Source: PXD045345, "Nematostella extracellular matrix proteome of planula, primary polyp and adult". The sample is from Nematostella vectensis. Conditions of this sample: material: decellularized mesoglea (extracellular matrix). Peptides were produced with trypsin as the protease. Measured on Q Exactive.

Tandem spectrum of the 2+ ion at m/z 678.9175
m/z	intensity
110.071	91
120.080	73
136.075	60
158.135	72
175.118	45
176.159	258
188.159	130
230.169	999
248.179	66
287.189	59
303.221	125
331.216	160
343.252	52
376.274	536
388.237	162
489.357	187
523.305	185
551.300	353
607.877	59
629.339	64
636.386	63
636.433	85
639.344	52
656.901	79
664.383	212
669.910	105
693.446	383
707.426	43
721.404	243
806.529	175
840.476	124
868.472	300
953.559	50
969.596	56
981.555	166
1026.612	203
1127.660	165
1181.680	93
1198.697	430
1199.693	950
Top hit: (+229.16)-TGYLGFIK(+229.16)
Est. probability: 99%
Bonds covered: 7 of 7; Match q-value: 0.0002; Protein: AMP-dependent synthetase/ligase domain-containing protein (NEMVEDRAFT_v1g146217, A7T518); Position in protein: 222-229; Protein's organism: Nematostella vectensis; Observed mass: 1355.820 Da
Annotation:
110.071	91	?
120.080	73	Imm-F
136.075	60	Imm-Y
158.135	72	?
175.118	45	?
176.159	258	?
188.159	130	?
230.169	999	cleaved tag
248.179	66	?
287.189	59	?
303.221	125	a_1
331.216	160	b_1
343.252	52	?
376.274	536	y_1
388.237	162	b_2
489.357	187	y_2
523.305	185	a_3
551.300	353	b_3
607.877	59	?
629.339	64	?
636.386	63	a_4
636.433	85	?
639.344	52	?
656.901	79	?
664.383	212	b_4
669.910	105	parent-H2O²⁺
693.446	383	y_4
707.426	43	?
721.404	243	b_5
806.529	175	y_5
840.476	124	a_6
868.472	300	b_6
953.559	50	a_7
969.596	56	y_6
981.555	166	b_7
1026.612	203	y_7
1127.660	165	?
1181.680	93	?
1198.697	430	?
1199.693	950	?